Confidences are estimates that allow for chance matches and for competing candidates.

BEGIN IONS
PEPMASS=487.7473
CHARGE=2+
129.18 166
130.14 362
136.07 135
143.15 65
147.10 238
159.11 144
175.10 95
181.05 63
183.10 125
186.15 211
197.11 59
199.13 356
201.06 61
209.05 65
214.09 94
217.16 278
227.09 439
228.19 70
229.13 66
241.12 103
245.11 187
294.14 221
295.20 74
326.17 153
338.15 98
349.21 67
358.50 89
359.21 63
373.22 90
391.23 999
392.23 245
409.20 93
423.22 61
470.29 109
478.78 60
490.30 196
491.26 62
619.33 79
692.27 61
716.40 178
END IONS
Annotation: 129.18 -> y1-H2O; 130.14 -> b1; 147.10 -> y1; 241.12 -> b2-H2O; 294.14 -> y2; 338.15 -> b3-H2O; 373.22 -> y3-H2O; 391.23 -> y3; 392.23 -> y3 M+1; 423.22 -> y7^2; 478.78 -> parent-H2O^2; 490.30 -> y4; 491.26 -> y4 M+1; 619.33 -> y5; 716.40 -> y6
Rank 1: [Acetyl]-SEPEVPFK
Match probability: 99%
Other contenders: n/a
Intensity explained: 49%

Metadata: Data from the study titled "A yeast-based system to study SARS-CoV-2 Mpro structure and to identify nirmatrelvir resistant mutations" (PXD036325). The study covers Saccharomyces cerevisiae and Caenorhabditis elegans. Sample details: strain: BY4741 pdr5 deletion; material: whole-cell lysate; medium: SC-Ura with 2% galactose; time: 6 h galactose induction. Acquired on Orbitrap Fusion Lumos. Fragment masses are of low resolution, good to about 0.5 m/z.